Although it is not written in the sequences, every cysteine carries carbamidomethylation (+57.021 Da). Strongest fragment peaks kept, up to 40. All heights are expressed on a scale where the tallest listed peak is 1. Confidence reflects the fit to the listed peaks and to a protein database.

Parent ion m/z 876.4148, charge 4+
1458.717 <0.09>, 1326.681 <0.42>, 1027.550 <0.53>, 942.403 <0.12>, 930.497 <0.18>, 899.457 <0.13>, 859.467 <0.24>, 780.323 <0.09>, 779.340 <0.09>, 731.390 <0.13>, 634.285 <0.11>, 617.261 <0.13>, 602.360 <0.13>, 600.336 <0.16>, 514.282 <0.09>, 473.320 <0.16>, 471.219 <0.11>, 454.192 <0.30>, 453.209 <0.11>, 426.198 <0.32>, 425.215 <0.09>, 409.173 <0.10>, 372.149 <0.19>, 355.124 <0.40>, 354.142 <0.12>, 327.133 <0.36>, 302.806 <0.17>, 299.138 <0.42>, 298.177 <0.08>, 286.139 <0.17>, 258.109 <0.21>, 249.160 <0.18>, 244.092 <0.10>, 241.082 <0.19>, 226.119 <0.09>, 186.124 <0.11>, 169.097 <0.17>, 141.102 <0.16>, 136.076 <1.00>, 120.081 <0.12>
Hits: {"QENVYYYITTLNENYHMPAMPAGAEEGIRK": "90%"}
Modified residues: none | Theoretical neutral mass: 3501.6333 Da | Precursor error: -0.9 ppm | Cleavages seen: 11 of 29 | Protein: Pyruvate dehydrogenase E1 component (aceE, B4F0Y8) | Residues: 684-713 | Species: Proteus mirabilis | Neutral mass: 3501.630 Da
Fragment matches: imm. Y (136.08); y10 (1027.55); int. YY-CO (299.14); y13 (1326.68); b3-NH3 (355.12); int. YY (327.13); int. VYY (426.20); b4-NH3 (454.19); y8 (859.47); b2 (258.11); b2-NH3 (241.08); b3 (372.15); y9 (930.50); int. PA (169.10); y4 (473.32); int. PA-CO (141.10); b5-NH3 (617.26); y6 (731.39); y5 (602.36); b7-H2O (942.40); b3-H2O (354.14); b4-H2O (453.21); b4 (471.22); b5 (634.29); int. EN (244.09); b6-NH3 (780.32); y10^2 (514.28); b6-H2O (779.34); int. PAG (226.12)

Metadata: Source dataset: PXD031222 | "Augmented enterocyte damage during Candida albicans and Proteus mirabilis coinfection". Species in the dataset: Candida albicans and Proteus mirabilis HI4320. Pellets were bead-beaten in SDS lysis buffer; supernatants were concentrated on C4 SPE. Proteins were reduced, alkylated, acetone-precipitated and digested with trypsin/LysC. Nano-LC on a 50 cm C18 column, positive ESI, Q Exactive HF data-dependent Top15 HCD, label-free. Experimental condition: strain: HI4320; medium: KBM cell culture medium; treatment: none (unconditioned medium); time: 5 h. Digest: trypsin. Measured on Q Exactive HF.